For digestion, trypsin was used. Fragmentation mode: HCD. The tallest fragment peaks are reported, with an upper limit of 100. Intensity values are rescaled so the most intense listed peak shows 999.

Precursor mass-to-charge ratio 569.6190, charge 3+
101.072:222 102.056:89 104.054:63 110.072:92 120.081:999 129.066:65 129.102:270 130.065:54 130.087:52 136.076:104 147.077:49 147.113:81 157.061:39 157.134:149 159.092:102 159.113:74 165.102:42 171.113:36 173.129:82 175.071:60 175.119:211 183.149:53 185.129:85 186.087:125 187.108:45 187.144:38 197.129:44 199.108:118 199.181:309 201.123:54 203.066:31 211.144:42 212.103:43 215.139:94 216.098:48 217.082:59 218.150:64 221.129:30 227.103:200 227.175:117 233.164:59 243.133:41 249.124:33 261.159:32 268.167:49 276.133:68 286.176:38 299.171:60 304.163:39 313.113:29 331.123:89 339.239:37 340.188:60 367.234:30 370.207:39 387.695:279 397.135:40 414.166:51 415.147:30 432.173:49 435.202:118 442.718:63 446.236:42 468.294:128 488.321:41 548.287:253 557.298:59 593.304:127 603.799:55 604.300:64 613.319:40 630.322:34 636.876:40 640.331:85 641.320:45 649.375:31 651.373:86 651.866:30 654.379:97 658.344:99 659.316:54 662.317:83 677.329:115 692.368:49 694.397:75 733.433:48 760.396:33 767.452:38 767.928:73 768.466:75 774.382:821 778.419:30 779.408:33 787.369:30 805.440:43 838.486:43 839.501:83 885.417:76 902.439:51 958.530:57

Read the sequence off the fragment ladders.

Since the precursor at m/z 569.6190 has charge 3+, its neutral mass is 1705.835 Da.

y-ion ladder, read starting at the C-terminus, from H2O plus a proton (19.018):
y1 175.119: +156.101 = R
y2 304.163: +129.044 = E
y3 435.202: +131.039 = M
y4 548.287: +113.085 = L/I
y5 677.329: +129.042 = E
y6 774.382: +97.053 = P
y7 902.439: +128.057 = Q
MH+ minus the last y ion: 804.40 = a gap, left open

Series: b; read from: N-terminus; start: a proton (1.007):
b2 227.175: +226.168 = tentatively L/I + L/I
b 557.298: +330.123 = a gap, left open
b 658.344: +101.046 = T

Between the cleavages of b 658.344 and y 902.439, by the precursor mass: 147.07 = F

These steps get as far as [gap 226.168][gap 330.123]TFQPELMER, leaving the gaps open. Any L could be I.

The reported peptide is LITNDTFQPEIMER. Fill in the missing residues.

LI weighs 226.168, for the gap of 226.168.
TND weighs 330.118, for the gap of 330.123.
Total: 1705.835 Da calculated, 1705.835 Da from the precursor.

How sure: 0.99
Fragment matches: 101.072 Q immonium; 102.056 E immonium; 104.054 M immonium; 120.081 F immonium; 175.119 y1; 187.144 int IT-CO; 197.129 int IT-H2O; 199.108 int PE-CO; 199.181 a2; 215.139 int IT; 216.098 int TN; 217.082 int DT; 221.129 int TF-CO; 227.103 int PE; 227.175 b2; 243.133 int EI; 249.124 int TF; 276.133 int FQ; 304.163 y2; 313.113 int TND-H2O; 331.123 int TND; 340.188 int PEI; 387.695 y6++; 432.173 int TNDT; 435.202 y3; 442.718 y7-H2O++; 548.287 y4; 557.298 b5; 640.331 b6-H2O; 641.320 b6-NH3; 658.344 b6; 659.316 y5-H2O; 677.329 y5; 774.382 y6; 885.417 y7-NH3; 902.439 y7